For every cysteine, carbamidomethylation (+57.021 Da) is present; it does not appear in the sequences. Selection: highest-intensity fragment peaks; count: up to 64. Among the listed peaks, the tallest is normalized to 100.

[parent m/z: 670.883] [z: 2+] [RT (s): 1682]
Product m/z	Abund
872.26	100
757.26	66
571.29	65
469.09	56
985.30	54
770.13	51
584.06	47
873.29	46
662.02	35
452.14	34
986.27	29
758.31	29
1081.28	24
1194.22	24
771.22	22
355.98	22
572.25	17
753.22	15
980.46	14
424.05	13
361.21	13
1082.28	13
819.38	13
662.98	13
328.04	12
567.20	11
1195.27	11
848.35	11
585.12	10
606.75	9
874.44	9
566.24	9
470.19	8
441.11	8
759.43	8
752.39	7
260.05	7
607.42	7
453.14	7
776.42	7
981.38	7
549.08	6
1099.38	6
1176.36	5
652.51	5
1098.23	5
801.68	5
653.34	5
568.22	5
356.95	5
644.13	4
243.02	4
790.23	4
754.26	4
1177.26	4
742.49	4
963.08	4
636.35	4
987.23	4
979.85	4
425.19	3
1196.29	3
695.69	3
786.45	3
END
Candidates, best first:
1. GANLLDWPLTLK | 0.99
PTMs: none
Monoisotopic mass: 1339.7500 Da
Matched intensity: 85%
Bond coverage: 8 of 11
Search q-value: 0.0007
From protein: 2-methyl-1,2-propanediol dehydrogenase (mpdB, A0A2P4RMC6)
Order not shown by the fragments: G1-A2, N3-L4, P8-L9
Interpreted peaks: 872.26 (y7), 757.26 (y6), 571.29 (y5), 469.09 (b5), 985.30 (y8), 770.13 (b7), 584.06 (b6), 873.29 (y7 iso1), 662.02 (precursor-H2O(2+)), 452.14 (b5-NH3), 986.27 (y8 iso1), 758.31 (y6 iso1), 1081.28 (b10), 1194.22 (b11), 771.22 (b7 iso1), 355.98 (b4), 572.25 (y5 iso1), 753.22 (b7-NH3), 980.46 (b9), 361.21 (y3), 1082.28 (b10 iso1), 328.04 (a4), 567.20 (b6-NH3), 1195.27 (b11 iso1), 585.12 (b6 iso1), 606.75 (y10(2+)), 566.24 (b6-H2O), 470.19 (b5 iso1), 441.11 (a5), 260.05 (y2), 453.14 (b5-NH3 iso1), 981.38 (b9 iso1), 1176.36 (b11-H2O), 568.22 (b6-NH3 iso1), 356.95 (b4 iso1), 754.26 (b7-NH3 iso1), 1177.26 (b11-H2O iso1)

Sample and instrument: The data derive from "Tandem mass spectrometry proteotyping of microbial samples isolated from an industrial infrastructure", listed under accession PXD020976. The proteins had been digested by trypsin. Acquisition instrument: LTQ Orbitrap. MS2 resolution: low (0.5 m/z tolerance).